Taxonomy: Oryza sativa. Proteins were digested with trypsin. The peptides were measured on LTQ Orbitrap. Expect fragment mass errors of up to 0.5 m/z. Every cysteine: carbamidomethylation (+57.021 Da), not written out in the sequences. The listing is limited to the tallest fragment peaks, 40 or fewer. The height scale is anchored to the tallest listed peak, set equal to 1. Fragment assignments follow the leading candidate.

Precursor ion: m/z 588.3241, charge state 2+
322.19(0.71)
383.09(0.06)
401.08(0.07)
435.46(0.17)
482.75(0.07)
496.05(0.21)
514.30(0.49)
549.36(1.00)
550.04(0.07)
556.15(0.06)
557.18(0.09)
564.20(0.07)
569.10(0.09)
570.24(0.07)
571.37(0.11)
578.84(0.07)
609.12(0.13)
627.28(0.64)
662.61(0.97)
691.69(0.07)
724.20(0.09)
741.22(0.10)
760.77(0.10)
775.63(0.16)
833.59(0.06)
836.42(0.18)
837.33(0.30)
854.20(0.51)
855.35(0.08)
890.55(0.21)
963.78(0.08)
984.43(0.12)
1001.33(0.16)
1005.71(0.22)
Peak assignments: 322.19 [y2]; 435.46 [y3]; 549.36 [y4]; 662.61 [y5]; 775.63 [y6]; 890.55 [y7]; 1005.71 [y8]; 401.08 [b4]; 514.30 [b5]; 627.28 [b6]; 741.22 [b7]; 854.20 [b8]; 1001.33 [b9]; 383.09 [b4-18]; 836.42 [b8-18]; 837.33 [b8-17]; 984.43 [b9-17]; 855.35 [b8 M+1]
Candidate: GLDDLINIFR
Confidence: 0.99
PTMs: none
Chemical formula: C53H86N14O16
Monoisotopic mass: 1174.6346 Da
Precursor mass error: -0.8 ppm
Share of listed intensity explained: 81%
Bonds covered: 8 of 9
Protein: Nicalin (Os08g0102100, B9FYM6)
Organism: Oryza sativa
Precursor neutral mass: 1174.634 Da
Residues the ladder does not order: G1-L2